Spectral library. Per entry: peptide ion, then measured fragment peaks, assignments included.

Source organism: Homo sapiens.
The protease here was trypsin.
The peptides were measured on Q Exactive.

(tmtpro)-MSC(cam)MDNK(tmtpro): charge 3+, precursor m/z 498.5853
305.214	358	tag ion
388.287	271	?
408.259	49	a1
436.253	453	b1
451.319	521	y1
461.303	36	?
505.276	128	b2-H2O
523.286	296	b2
540.318	71	?
548.337	64	y2-NH3
565.362	376	y2
592.308	302	?
655.322	208	a3
663.361	157	y3-NH3
665.306	105	b3-H2O
680.389	337	y3
683.317	999	b3
786.362	49	a4
814.359	59	b4
929.382	110	b5
Estimated probability: 0.99

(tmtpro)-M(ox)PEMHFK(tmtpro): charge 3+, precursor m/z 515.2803
388.251	126	?
451.319	599	y1
452.249	276	b1
598.388	999	y2
614.347	433	b3-CH4SO
678.343	277	b3
717.393	66	?
735.448	294	y3
745.387	438	b4-CH4SO
781.390	91	a4
809.385	377	b4
Estimated probability: 0.99